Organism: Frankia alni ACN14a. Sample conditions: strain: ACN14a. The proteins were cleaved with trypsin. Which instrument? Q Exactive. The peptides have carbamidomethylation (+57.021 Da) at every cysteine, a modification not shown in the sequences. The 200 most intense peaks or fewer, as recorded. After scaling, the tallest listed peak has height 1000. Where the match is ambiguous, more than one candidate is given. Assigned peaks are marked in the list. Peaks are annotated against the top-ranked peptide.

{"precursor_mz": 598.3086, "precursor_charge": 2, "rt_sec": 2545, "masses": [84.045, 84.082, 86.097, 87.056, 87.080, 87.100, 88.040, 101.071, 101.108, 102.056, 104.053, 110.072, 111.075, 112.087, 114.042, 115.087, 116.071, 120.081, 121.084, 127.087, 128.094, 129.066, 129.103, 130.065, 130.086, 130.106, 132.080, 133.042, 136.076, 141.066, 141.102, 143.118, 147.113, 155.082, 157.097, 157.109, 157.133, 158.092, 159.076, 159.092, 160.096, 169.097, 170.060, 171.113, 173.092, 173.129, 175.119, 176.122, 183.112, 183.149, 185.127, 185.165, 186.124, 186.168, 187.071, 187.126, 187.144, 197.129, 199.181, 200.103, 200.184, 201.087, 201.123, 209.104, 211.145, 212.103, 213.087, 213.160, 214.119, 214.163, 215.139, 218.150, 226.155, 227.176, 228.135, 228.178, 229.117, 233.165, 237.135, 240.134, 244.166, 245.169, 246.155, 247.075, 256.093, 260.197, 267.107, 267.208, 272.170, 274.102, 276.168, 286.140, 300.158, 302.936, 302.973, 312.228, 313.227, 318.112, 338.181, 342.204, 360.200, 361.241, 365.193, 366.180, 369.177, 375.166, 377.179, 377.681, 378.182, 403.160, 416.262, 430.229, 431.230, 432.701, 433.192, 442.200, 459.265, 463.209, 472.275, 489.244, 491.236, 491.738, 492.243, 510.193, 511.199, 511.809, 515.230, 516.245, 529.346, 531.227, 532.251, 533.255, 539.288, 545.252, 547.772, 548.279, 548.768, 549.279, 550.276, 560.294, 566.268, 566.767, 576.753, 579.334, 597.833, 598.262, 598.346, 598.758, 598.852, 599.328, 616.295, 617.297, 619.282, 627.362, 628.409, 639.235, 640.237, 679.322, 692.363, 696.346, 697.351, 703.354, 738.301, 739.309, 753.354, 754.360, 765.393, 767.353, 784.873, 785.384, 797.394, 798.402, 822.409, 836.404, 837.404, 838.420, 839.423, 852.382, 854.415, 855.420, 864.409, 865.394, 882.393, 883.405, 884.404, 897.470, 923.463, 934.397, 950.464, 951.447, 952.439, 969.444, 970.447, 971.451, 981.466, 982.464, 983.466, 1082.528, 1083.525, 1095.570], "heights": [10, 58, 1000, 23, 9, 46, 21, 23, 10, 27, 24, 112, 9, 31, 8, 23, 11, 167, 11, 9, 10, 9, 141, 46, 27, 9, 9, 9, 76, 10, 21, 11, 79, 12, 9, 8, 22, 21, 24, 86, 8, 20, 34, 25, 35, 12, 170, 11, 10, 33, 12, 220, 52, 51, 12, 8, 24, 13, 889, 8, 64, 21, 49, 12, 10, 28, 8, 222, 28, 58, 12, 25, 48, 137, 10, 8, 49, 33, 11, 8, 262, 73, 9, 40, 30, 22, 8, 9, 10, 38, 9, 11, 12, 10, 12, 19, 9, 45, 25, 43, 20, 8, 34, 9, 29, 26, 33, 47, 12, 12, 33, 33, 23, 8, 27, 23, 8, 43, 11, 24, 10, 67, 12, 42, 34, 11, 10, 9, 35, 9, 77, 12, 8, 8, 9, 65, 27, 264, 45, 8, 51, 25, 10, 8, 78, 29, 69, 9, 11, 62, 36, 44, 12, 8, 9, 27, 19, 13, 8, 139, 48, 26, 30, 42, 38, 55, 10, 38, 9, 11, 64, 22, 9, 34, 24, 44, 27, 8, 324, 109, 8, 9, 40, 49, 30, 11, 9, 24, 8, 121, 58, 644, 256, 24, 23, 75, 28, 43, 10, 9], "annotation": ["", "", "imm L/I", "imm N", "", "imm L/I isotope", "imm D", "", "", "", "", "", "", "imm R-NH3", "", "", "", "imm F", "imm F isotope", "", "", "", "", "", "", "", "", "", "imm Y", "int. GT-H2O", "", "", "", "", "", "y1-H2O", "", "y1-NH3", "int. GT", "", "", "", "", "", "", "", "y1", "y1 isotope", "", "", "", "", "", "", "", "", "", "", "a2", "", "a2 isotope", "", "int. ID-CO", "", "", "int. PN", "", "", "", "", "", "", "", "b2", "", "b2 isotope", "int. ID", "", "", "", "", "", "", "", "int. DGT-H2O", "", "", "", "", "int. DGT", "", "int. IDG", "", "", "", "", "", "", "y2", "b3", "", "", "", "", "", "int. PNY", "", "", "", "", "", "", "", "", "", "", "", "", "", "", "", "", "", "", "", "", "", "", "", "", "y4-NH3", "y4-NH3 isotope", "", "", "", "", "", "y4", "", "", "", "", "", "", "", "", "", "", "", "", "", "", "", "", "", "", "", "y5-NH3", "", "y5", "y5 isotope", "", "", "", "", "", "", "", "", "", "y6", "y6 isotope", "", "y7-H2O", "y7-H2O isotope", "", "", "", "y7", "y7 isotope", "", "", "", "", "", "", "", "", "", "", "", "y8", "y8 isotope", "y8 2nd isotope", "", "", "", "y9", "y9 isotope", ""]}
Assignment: LIDGTFPNYR (99%)
Molecular formula: C55H82N14O16
Calculated monoisotopic mass: 1194.6033 Da
Explained intensity: 52%
Cleavages seen: 8 of 9
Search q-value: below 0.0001
Protein match: DNA polymerase III, beta chain (FRAAL1257, Q0RRA2)
Organism: Frankia alni
Precursor neutral mass: 1194.603 Da